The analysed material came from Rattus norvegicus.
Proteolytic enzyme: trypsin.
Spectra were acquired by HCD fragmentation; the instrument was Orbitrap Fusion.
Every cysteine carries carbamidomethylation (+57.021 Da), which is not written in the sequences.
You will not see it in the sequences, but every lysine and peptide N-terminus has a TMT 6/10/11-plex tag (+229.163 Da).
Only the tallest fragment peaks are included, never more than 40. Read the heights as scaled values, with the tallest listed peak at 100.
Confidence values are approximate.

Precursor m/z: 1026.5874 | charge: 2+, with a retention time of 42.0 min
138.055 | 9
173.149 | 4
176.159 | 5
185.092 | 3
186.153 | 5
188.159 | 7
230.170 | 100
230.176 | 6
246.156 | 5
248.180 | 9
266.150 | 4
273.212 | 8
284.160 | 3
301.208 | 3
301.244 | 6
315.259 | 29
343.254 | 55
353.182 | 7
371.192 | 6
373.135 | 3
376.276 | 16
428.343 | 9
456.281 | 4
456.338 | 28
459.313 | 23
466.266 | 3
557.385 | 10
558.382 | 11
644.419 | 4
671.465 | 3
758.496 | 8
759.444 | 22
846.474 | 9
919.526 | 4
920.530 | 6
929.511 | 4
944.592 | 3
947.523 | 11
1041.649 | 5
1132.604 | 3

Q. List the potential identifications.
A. LITSDSTPSVSLVM[+15.9949]K
Confidence: 0.99

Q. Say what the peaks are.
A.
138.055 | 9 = ?
173.149 | 4 = ?
176.159 | 5 = ?
185.092 | 3 = internal-PS
186.153 | 5 = ?
188.159 | 7 = ?
230.170 | 100 = cleaved tag
230.176 | 6 = ?
246.156 | 5 = ?
248.180 | 9 = ?
266.150 | 4 = internal-PSV-H2O
273.212 | 8 = ?
284.160 | 3 = internal-PSV
301.208 | 3 = ?
301.244 | 6 = ?
315.259 | 29 = a1
343.254 | 55 = b1
353.182 | 7 = ?
371.192 | 6 = internal-PSVS
373.135 | 3 = ?
376.276 | 16 = y1
428.343 | 9 = a2
456.281 | 4 = ?
456.338 | 28 = b2
459.313 | 23 = y2-CH4SO
466.266 | 3 = ?
557.385 | 10 = b3
558.382 | 11 = y3-CH4SO
644.419 | 4 = b4
671.465 | 3 = y4-CH4SO
758.496 | 8 = y5-CH4SO
759.444 | 22 = b5
846.474 | 9 = b6
919.526 | 4 = a7
920.530 | 6 = ?
929.511 | 4 = b7-H2O
944.592 | 3 = y7-CH4SO
947.523 | 11 = b7
1041.649 | 5 = y8-CH4SO
1132.604 | 3 = ?

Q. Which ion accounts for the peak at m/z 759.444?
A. Assignment for m/z 759.444: b5, i.e. the first 5 residues (LITSD), charge 1+.

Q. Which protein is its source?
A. Inactive phospholipase C-like protein 1 (Plcl1, Q62688), residues 935 to 949.